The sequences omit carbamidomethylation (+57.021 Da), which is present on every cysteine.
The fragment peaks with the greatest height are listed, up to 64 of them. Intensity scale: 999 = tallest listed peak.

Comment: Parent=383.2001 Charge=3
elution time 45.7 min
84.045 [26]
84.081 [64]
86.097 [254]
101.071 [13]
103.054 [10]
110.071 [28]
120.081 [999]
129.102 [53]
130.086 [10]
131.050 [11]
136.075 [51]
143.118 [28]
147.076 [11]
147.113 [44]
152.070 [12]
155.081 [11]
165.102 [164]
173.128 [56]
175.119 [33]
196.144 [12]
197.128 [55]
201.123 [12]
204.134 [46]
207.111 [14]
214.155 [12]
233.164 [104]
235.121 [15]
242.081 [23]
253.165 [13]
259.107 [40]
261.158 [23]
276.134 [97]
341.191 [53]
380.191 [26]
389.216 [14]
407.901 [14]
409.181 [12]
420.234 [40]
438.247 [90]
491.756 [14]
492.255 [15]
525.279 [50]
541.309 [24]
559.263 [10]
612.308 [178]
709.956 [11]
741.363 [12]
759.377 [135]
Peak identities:
- y1+, 147.113
- y2+, 204.134
- y3+, 341.191
- y4+, 438.247
- y5+, 525.279
- y6+, 612.308
- y7+, 759.377
- y7++, 380.191
- b2+, 276.134
- b3+, 389.216
- y1-H2O+, 129.102
- y1-NH3+, 130.086
- y4-H2O+, 420.234
- y7-H2O+, 741.363
- y9-H2O++, 491.756
- y9-NH3++, 492.255
- b2-NH3+, 259.107
- int. LF-CO, 233.164
- int. LF, 261.158
- int. SSPH, 409.181
- immonium Q-NH3, 84.045
- immonium K-NH3, 84.081
- immonium L/I, 86.097
- immonium Q, 101.071
- immonium H, 110.071
- immonium F, 120.081
Call: FQLFSSPHGK
Match confidence: firm
Other possibilities: none
Molecular formula: C54H78N14O14 | Share of listed intensity explained: 80% | Bonds covered: 8 of 9 | Protein match: Serotransferrin (TF, P02787) | Residues: 301-310 | Protein's organism: Homo sapiens | Measured neutral mass: 1146.578 Da

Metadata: The sample was sourced from Homo sapiens. The sample: material: lung tissue; clinical group: lung adenocarcinoma tumor; method: nanoLC-MS/MS, Q Exactive Plus, data-dependent, label-free. Frag. method: HCD.